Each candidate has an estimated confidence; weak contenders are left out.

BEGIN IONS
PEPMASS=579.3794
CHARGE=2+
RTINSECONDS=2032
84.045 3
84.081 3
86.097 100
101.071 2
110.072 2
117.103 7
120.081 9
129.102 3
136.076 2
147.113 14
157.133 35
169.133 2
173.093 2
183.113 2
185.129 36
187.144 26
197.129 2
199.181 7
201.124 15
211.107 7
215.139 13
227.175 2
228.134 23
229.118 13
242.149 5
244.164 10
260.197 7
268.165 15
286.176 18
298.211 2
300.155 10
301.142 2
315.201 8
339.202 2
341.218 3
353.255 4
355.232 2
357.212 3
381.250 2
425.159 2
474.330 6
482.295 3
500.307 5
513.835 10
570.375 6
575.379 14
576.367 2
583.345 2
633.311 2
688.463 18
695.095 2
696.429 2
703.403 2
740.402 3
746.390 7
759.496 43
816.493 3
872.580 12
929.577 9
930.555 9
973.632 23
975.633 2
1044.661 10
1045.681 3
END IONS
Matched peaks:
| m/z | ion |
|---|---|
| 147.113 | y1 |
| 260.197 | y2 |
| 474.330 | y4 |
| 575.379 | y5 |
| 688.463 | y6 |
| 759.496 | y7 |
| 872.580 | y8 |
| 973.632 | y9 |
| 1044.661 | y10 |
| 185.129 | b2 |
| 286.176 | b3 |
| 129.102 | y1-18 |
| 513.835 | y10-18^2+ |
| 268.165 | b3-18 |
| 381.250 | b4-18 |
| 157.133 | a2 |
| 570.375 | parent-18^2+ |
| 173.093 | internal-AT |
| 187.144 | internal-TL-28 |
| 197.129 | internal-TL-18 |
| 199.181 | internal-LL-28 |
| 215.139 | internal-TL |
| 227.175 | internal-LL |
| 298.211 | internal-LAI |
| 357.212 | internal-ATLA |
| 84.081 | imm(K-17) |
| 86.097 | imm(L/I) |
First choice: IATLAITTLLK
Confidence: very high
Mods: none | Molecular formula: C54H100N12O15 | Calculated monoisotopic mass: 1156.7431 Da | Error: +1.0 ppm | Backbone bonds with an ion: 9 of 10 | Precursor neutral mass: 1156.744 Da

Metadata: The biological source of the sample is Homo sapiens. The sample: run type: fraction series; strain: Hep3B; material: cells; health: hepatocellular carcinoma; method: Q Exactive, data-dependent LC-MS/MS; fraction: fraction 22. Ions fragmented via HCD.